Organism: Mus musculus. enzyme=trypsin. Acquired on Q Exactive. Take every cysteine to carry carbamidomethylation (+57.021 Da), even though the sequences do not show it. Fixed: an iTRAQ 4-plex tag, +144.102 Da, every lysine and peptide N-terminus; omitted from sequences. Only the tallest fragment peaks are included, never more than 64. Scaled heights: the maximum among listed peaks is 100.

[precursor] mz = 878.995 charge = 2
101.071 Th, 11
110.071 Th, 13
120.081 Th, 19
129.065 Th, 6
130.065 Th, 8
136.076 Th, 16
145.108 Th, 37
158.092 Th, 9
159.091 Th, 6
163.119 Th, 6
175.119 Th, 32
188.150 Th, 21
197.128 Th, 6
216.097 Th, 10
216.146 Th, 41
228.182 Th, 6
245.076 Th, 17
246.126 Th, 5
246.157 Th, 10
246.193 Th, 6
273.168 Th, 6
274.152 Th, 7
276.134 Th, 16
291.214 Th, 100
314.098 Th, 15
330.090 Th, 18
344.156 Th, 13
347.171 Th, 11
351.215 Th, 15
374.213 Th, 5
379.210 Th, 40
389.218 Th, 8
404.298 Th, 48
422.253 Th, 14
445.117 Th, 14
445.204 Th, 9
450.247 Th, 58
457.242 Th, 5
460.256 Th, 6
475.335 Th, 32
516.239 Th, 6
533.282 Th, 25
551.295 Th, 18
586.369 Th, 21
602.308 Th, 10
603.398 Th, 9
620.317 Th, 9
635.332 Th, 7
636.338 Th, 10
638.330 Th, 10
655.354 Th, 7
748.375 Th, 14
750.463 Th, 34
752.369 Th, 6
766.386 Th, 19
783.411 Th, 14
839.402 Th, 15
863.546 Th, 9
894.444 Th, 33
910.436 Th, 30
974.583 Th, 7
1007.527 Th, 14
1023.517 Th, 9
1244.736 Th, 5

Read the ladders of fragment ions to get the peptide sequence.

The precursor is at m/z 878.995, its charge is 2+, and its neutral mass is 1755.975 Da.

y ions, from the C-terminus, starting at water plus a proton (19.018):
y1 291.214: +272.196 = K(+144.10)
y2 404.298: +113.084 = L/I
y3 475.335: +71.037 = A
y4 603.398: +128.063 = Q
y5 750.463: +147.065 = F
y6 863.546: +113.083 = L/I
From the final y ion to the full peptide (MH+): 893.44 = a gap of unknown composition

b series, N-terminal residue first, counted from a proton (1.007):
b1 216.146: +215.139 = A with the terminal +144.10
b2 379.210: +163.064 = Y
b3 450.247: +71.037 = A
b4 551.295: +101.048 = T
b5 638.330: +87.035 = S
b6 766.386: +128.056 = Q
b7 894.444: +128.058 = Q
b8 1007.527: +113.083 = L/I

The matching peptide is AYATSQQIFQAIK; 1755.976 Da is its calculated mass. The ladders do not distinguish L from I.

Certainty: confident, 99%
Ions assigned:
m/z 101.071: imm(Q)
m/z 120.081: imm(F)
m/z 136.076: imm(Y)
m/z 145.108: whole tag
m/z 188.150: a_1
m/z 216.097: internal SQ
m/z 216.146: b_1
m/z 276.134: internal FQ
m/z 291.214: y_1
m/z 344.156: internal SQQ
m/z 347.171: internal FQA
m/z 351.215: a_2
m/z 379.210: b_2
m/z 389.218: internal QIF
m/z 404.298: y_2
m/z 422.253: a_3
m/z 445.204: internal TSQQ
m/z 450.247: b_3
m/z 457.242: internal SQQI
m/z 460.256: internal IFQA
m/z 475.335: y_3
m/z 533.282: b_4-H2O
m/z 551.295: b_4
m/z 586.369: y_4-NH3
m/z 603.398: y_4
m/z 620.317: b_5-H2O
m/z 638.330: b_5
m/z 748.375: b_6-H2O
m/z 750.463: y_5
m/z 766.386: b_6
m/z 863.546: y_6
m/z 894.444: b_7
m/z 974.583: y_7-NH3
m/z 1007.527: b_8